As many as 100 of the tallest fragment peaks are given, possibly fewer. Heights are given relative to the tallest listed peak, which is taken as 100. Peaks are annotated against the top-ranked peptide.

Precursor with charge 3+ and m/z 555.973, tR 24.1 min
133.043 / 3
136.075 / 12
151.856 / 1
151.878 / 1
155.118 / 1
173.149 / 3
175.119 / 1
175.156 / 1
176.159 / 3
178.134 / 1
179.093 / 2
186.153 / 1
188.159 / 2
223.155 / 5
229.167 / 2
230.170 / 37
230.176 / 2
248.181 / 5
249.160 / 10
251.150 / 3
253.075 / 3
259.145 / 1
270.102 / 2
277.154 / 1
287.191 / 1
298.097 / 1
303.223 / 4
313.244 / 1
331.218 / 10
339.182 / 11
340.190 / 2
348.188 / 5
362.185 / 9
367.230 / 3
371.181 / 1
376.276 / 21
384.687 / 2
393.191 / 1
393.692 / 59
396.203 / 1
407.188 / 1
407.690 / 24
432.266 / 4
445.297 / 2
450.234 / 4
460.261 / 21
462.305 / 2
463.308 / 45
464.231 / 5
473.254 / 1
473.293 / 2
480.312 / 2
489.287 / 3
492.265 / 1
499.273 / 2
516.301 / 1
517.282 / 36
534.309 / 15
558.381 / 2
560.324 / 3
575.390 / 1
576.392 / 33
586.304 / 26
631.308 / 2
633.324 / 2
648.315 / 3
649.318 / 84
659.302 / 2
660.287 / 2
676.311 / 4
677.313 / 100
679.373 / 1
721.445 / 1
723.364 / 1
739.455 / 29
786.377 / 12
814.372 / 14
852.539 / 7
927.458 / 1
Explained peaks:
- 376.276: y1
- 463.308: y2
- 576.392: y3
- 739.455: y4
- 852.539: y5
- 331.218: b1
- 460.261: b2
- 517.282: b3
- 677.313: b4
- 814.372: b5
- 407.690: b5^2
- 927.458: b6
- 464.231: b6^2
- 445.297: y2-H2O
- 223.155: y2-H2O^2
- 558.381: y3-H2O
- 721.445: y4-H2O
- 499.273: b3-H2O
- 659.302: b4-H2O
- 303.223: a1
- 432.266: a2
- 489.287: a3
- 649.318: a4
- 786.377: a5
- 249.160: internal LY-CO
- 251.150: internal HL
- 270.102: internal C[Carbamidomethyl]H-CO
- 277.154: internal LY
- 298.097: internal C[Carbamidomethyl]H
- 133.043: immonium C(cam)
- 136.075: immonium Y
- 230.170: intact tag
Match: [TMT6plex]-TEGC[Carbamidomethyl]HLYLSK[TMT6plex]
Confidence: very high
Not ruled out: none found
Monoisotopic mass: 1664.8962 Da | Share of listed intensity explained: 72% | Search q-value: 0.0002 | Species: Rattus norvegicus | Precursor neutral mass: 1664.897 Da | Residues whose order the peaks leave open: none

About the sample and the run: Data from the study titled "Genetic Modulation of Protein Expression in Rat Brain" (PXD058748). The analysed material came from Rattus norvegicus. Experimental condition: material: whole brain. The digestion used trypsin. The instrument was Orbitrap Fusion, and the fragmentation method was HCD.